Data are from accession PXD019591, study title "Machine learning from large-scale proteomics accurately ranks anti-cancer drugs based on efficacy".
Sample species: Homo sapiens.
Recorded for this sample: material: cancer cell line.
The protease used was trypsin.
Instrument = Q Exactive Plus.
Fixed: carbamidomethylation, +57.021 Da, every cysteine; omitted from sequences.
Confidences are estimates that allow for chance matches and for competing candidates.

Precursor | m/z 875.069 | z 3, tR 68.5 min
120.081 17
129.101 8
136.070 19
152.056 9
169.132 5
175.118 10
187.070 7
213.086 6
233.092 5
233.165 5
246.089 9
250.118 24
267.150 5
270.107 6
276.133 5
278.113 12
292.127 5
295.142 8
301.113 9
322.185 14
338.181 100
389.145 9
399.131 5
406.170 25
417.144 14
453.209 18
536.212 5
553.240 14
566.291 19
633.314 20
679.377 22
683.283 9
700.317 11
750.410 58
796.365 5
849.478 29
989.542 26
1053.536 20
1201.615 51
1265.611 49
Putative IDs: {"NYQFFIGENMNPDGM[+15.9949]VALLDYR": 0.99}
Modified residues: oxidation on M15
Calculated monoisotopic mass: 2622.1883 Da
Cleavages seen: 13 of 21
Species: Homo sapiens
Neutral mass: 2622.185 Da
Peak labels:
| m/z | ion |
|---|---|
| 175.118 | y1 |
| 338.181 | y2 |
| 453.209 | y3 |
| 566.291 | y4 |
| 679.377 | y5 |
| 750.410 | y6 |
| 849.478 | y7 |
| 1053.536 | y9 |
| 1265.611 | y11 |
| 633.314 | y11++ |
| 278.113 | b2 |
| 406.170 | b3 |
| 553.240 | b4 |
| 700.317 | b5 |
| 989.542 | y9-CH4SO |
| 1201.615 | y11-CH4SO |
| 389.145 | b3-NH3 |
| 536.212 | b4-NH3 |
| 683.283 | b5-NH3 |
| 796.365 | b6-NH3 |
| 250.118 | a2 |
| 187.070 | int GE |
| 213.086 | int PD |
| 246.089 | int NM |
| 267.150 | int FF-CO |
| 270.107 | int PDG |
| 276.133 | int QF |
| 292.127 | int YQ |
| 295.142 | int FF |
| 301.113 | int GEN |
| 417.144 | int PDGM[+15.9949] |
| 120.081 | imm. F |